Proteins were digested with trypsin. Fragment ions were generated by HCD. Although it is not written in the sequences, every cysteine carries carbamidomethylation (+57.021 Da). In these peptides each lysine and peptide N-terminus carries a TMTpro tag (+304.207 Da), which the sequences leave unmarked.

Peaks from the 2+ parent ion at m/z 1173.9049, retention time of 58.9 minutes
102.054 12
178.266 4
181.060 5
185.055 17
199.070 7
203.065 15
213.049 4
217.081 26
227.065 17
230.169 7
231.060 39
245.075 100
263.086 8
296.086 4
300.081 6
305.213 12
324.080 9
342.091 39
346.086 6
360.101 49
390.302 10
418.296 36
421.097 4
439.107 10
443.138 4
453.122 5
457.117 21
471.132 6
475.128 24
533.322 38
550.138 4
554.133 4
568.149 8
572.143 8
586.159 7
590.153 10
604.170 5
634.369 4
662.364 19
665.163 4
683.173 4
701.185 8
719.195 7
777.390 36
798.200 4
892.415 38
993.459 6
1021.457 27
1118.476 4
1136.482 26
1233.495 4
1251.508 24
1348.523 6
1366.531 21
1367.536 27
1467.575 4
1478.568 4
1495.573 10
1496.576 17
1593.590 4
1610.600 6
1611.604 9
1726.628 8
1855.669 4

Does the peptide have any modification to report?
The answer is no.

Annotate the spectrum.
263.086  y_2 +ED
418.296  b_1 +L
533.322  b_2 +D
662.364  b_3 +E
777.390  b_4 +D
892.415  b_5 +D
1021.457  b_6 +E
1136.482  b_7 +D
1251.508  b_8 +D
1366.531  b_9 +D
1495.573  b_10 +E
1610.600  b_11 +D
245.075  y_2-H2O
360.101  y_3-H2O
475.128  y_4-H2O
604.170  y_5-H2O
719.195  y_6-H2O
1118.476  b_7-H2O
1233.495  b_8-H2O
1348.523  b_9-H2O
390.302  a_1
634.369  a_3
993.459  a_6
1467.575  a_10
203.065  internal-DD-CO
231.060  internal-DD
346.086  internal-DDD
102.054  E immonium
305.213  intact tag
1367.536  b_9 isotope
1496.576  b_10 isotope
1611.604  b_11 isotope

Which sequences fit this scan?
1) LDEDDEDDDEDDEDDED, 0.99

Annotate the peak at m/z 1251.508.
m/z 1251.508 is assigned as b_8, that is, the first 8 residues (LDEDDEDD), charge 1+.

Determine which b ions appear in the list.
b1, b2, b3, b4, b5, b6, b7, b8, b9, b10 and b11.

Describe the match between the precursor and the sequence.
Theory gives m/z 1173.9128; the error is then -6.8 ppm.

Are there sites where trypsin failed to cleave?
It has none.